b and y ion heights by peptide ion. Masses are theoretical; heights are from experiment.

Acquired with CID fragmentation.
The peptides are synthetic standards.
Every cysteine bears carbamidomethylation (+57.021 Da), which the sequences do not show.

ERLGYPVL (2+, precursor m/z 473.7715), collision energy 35
m/z: 132.102 | rel: 1 | id: y1;
m/z: 228.632 | rel: 1 | id: b4^2;
m/z: 231.170 | rel: 1 | id: y2;
m/z: 286.151 | rel: 2 | id: b2;
m/z: 310.164 | rel: 1 | id: b5^2;
m/z: 328.223 | rel: 63 | id: y3;
m/z: 358.690 | rel: 64 | id: b6^2;
m/z: 399.235 | rel: 19 | id: b3;
m/z: 408.224 | rel: 100 | id: b7^2;
m/z: 456.257 | rel: 4 | id: b4;
m/z: 491.286 | rel: 2 | id: y4;
m/z: 548.308 | rel: 1 | id: y5;
m/z: 619.320 | rel: 71 | id: b5;
m/z: 661.392 | rel: 3 | id: y6;
m/z: 716.373 | rel: 1 | id: b6;
m/z: 815.441 | rel: 60 | id: b7

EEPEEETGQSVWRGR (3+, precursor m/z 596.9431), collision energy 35
m/z: 232.140 | rel: 1 | id: y2;
m/z: 259.092 | rel: 6 | id: b2;
m/z: 287.664 | rel: 3 | id: y4^2;
m/z: 337.198 | rel: 2 | id: y5^2;
m/z: 356.145 | rel: 14 | id: b3;
m/z: 380.714 | rel: 5 | id: y6^2;
m/z: 388.242 | rel: 1 | id: y3;
m/z: 444.744 | rel: 2 | id: y7^2;
m/z: 473.254 | rel: 21 | id: y8^2;
m/z: 485.188 | rel: 4 | id: b4;
m/z: 523.778 | rel: 39 | id: y9^2;
m/z: 574.321 | rel: 1 | id: y4;
m/z: 588.299 | rel: 33 | id: y10^2;
m/z: 614.230 | rel: 1 | id: b5;
m/z: 652.821 | rel: 26 | id: y11^2;
m/z: 673.389 | rel: 1 | id: y5;
m/z: 717.342 | rel: 8 | id: y12^2;
m/z: 743.273 | rel: 1 | id: b6;
m/z: 760.421 | rel: 1 | id: y6;
m/z: 765.868 | rel: 100 | id: y13^2;
m/z: 830.390 | rel: 1 | id: y14^2;
m/z: 901.342 | rel: 1 | id: b8;
m/z: 945.501 | rel: 1 | id: y8;
m/z: 1029.401 | rel: 1 | id: b9;
m/z: 1046.549 | rel: 1 | id: y9

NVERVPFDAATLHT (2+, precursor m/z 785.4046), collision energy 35
m/z: 257.124 | rel: 17 | id: y2;
m/z: 343.161 | rel: 1 | id: b3;
m/z: 364.682 | rel: 1 | id: y7^2;
m/z: 370.208 | rel: 5 | id: y3;
m/z: 421.730 | rel: 1 | id: b7^2;
m/z: 438.217 | rel: 1 | id: y8^2;
m/z: 471.256 | rel: 7 | id: y4;
m/z: 479.243 | rel: 1 | id: b8^2;
m/z: 499.262 | rel: 9 | id: b4;
m/z: 514.762 | rel: 7 | id: b9^2;
m/z: 536.277 | rel: 1 | id: y10^2;
m/z: 542.293 | rel: 7 | id: y5;
m/z: 550.280 | rel: 7 | id: b10^2;
m/z: 598.331 | rel: 25 | id: b5;
m/z: 600.804 | rel: 18 | id: b11^2;
m/z: 613.330 | rel: 41 | id: y6;
m/z: 614.328 | rel: 22 | id: y11^2;
m/z: 657.346 | rel: 6 | id: b12^2;
m/z: 678.849 | rel: 4 | id: y12^2;
m/z: 695.383 | rel: 5 | id: b6;
m/z: 725.875 | rel: 67 | id: b13^2;
m/z: 728.357 | rel: 7 | id: y7;
m/z: 728.383 | rel: 7 | id: y13^2;
m/z: 842.452 | rel: 5 | id: b7;
m/z: 875.426 | rel: 1 | id: y8;
m/z: 957.479 | rel: 82 | id: b8;
m/z: 972.479 | rel: 20 | id: y9;
m/z: 1028.516 | rel: 10 | id: b9;
m/z: 1071.547 | rel: 5 | id: y10;
m/z: 1099.553 | rel: 18 | id: b10;
m/z: 1200.601 | rel: 18 | id: b11;
m/z: 1227.648 | rel: 1 | id: y11;
m/z: 1313.685 | rel: 100 | id: b12;
m/z: 1356.691 | rel: 1 | id: y12;
m/z: 1455.759 | rel: 1 | id: y13

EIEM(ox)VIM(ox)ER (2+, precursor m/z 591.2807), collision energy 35
m/z: 175.119 | rel: 7 | id: y1;
m/z: 243.134 | rel: 3 | id: b2;
m/z: 304.162 | rel: 29 | id: y2;
m/z: 332.178 | rel: 1 | id: y5^2;
m/z: 372.177 | rel: 3 | id: b3;
m/z: 405.696 | rel: 14 | id: y6^2;
m/z: 451.197 | rel: 94 | id: y3;
m/z: 470.217 | rel: 50 | id: y7^2;
m/z: 519.212 | rel: 3 | id: b4;
m/z: 526.759 | rel: 3 | id: y8^2;
m/z: 564.281 | rel: 100 | id: y4;
m/z: 618.280 | rel: 17 | id: b5;
m/z: 663.349 | rel: 43 | id: y5;
m/z: 731.364 | rel: 15 | id: b6;
m/z: 810.385 | rel: 25 | id: y6;
m/z: 878.400 | rel: 8 | id: b7;
m/z: 939.427 | rel: 20 | id: y7;
m/z: 1007.442 | rel: 5 | id: b8;
m/z: 1052.511 | rel: 4 | id: y8